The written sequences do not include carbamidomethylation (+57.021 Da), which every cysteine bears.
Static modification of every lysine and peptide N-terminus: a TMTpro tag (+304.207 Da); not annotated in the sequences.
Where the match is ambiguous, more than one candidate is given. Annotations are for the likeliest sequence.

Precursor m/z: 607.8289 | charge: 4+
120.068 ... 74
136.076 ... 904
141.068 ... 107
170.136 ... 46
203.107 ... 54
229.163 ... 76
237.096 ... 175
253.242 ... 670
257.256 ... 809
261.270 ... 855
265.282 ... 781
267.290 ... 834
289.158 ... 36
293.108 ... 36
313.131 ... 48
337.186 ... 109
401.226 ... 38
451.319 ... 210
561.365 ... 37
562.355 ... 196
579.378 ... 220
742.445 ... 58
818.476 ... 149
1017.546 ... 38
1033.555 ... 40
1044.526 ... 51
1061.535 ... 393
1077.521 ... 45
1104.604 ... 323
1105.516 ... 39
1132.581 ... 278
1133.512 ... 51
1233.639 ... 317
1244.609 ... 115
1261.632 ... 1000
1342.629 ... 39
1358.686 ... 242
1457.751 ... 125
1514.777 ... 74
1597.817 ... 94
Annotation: 451.319 [y1 +K]; 579.378 [y2 +Q]; 742.445 [y3 +Y]; 818.476 [b4]; 1132.581 [b7 +ENA]; 1261.632 [b8 +E]; 1358.686 [b9 +P]; 1457.751 [b10 +V]; 1514.777 [b11 +G]; 561.365 [y2-18]; 562.355 [y2-17]; 401.226 [b4-17^2]; 1044.526 [b6-17]; 1244.609 [b8-17]; 1597.817 [b12-18]; 1233.639 [a8]; 136.076 [immonium Y]
Ranking:
* LREDENAEPVGTAYQK (confidence 0.99)
Modifications: only the fixed ones
Molecular formula: C93[13C]14H172N24[15N]4O35
Calculated mass: 2427.2891 Da
Intensity explained: 42%
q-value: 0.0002
Precursor neutral mass: 2427.286 Da

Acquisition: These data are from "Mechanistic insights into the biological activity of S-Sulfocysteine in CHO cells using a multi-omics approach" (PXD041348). Species of origin: Cricetulus griseus. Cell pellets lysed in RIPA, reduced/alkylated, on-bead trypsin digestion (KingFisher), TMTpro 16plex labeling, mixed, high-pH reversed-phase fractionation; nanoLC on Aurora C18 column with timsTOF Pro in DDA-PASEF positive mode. Sample details: run type: fraction series; strain: CHO-K1 GS; material: cells; extract: tryptic peptides, high pH reversed-phase fraction; fraction: fraction 2. The protein sample was treated with trypsin for digestion. Data were collected on timsTOF Pro.